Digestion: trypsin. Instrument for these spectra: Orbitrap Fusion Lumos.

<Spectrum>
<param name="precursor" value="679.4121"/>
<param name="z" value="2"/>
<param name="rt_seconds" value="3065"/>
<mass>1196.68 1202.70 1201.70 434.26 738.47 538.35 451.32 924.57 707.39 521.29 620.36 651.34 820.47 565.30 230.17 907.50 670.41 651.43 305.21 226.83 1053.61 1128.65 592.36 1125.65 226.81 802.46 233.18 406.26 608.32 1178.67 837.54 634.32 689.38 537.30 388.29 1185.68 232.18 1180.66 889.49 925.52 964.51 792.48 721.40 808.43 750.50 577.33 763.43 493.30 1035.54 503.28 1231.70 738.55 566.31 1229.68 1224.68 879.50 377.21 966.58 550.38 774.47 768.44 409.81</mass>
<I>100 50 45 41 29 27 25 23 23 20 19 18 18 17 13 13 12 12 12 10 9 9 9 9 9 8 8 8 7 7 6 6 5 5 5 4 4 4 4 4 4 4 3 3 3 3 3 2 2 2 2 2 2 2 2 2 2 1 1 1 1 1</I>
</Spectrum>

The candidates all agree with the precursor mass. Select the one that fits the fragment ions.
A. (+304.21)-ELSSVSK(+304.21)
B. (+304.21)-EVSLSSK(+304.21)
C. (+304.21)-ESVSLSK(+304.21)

Choose C, (+304.21)-ESVSLSK(+304.21). b and y ions that find a matching peak: 7 for A, 8 for B and 12 for C.

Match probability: 99%
Annotation:
- tag ion, 305.21
- a1, 406.26
- b1, 434.26
- y1, 451.32
- a2, 493.30
- b2-H2O, 503.28
- b2, 521.29
- y2, 538.35
- a3, 592.36
- b3, 620.36
- y3, 651.43
- prec-H2O^2+, 670.41
- b4-H2O, 689.38
- b4, 707.39
- y4, 738.47
- a5, 792.48
- b5-H2O, 802.46
- b5, 820.47
- y5, 837.54
- b6-H2O, 889.49
- b6, 907.50
- y6, 924.57
Likely also present: (+304.21)-STDISVK(+304.21) [z=2] - y2 550.38, b3 608.32, b4 721.40, y4 750.50, y6 966.58